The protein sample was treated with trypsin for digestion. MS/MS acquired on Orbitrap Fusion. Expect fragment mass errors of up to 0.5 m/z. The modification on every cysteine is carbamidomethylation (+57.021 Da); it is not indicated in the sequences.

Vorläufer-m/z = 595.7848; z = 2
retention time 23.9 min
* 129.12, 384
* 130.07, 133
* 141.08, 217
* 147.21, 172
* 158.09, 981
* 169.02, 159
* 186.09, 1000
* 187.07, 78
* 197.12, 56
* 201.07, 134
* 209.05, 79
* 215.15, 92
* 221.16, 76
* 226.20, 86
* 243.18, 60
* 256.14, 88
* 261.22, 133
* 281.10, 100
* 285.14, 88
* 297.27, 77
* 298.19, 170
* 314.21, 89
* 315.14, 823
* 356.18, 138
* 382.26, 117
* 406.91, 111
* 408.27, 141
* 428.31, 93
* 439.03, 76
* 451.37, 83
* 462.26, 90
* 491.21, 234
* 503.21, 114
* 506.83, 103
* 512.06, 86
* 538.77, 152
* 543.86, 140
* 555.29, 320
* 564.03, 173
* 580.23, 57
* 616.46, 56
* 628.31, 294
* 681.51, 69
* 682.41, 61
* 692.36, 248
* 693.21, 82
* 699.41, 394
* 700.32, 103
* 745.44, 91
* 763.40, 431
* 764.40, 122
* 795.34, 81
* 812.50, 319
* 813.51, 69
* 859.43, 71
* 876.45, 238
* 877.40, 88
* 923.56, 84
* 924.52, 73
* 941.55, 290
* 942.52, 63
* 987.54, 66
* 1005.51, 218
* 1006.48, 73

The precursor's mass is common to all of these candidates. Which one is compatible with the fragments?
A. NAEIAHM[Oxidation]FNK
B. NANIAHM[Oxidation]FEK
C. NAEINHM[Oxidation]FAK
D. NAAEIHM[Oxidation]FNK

A; NAEIAHM[Oxidation]FNK.

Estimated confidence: high
Fragment assignments:
129.12  y1-H2O
147.21  y1
158.09  a2
169.02  b2-NH3
186.09  b2
243.18  y2-H2O
261.22  y2
297.27  b3-H2O
298.19  b3-NH3
315.14  b3
382.26  y6++
408.27  y3
428.31  b4
439.03  y7++
503.21  y8++
538.77  y9++
555.29  y4
692.36  y5
693.21  y5 isotope
763.40  y6
764.40  y6 isotope
859.43  y7-NH3
876.45  y7
877.40  y7 isotope
987.54  y8-H2O
1005.51  y8
1006.48  y8 isotope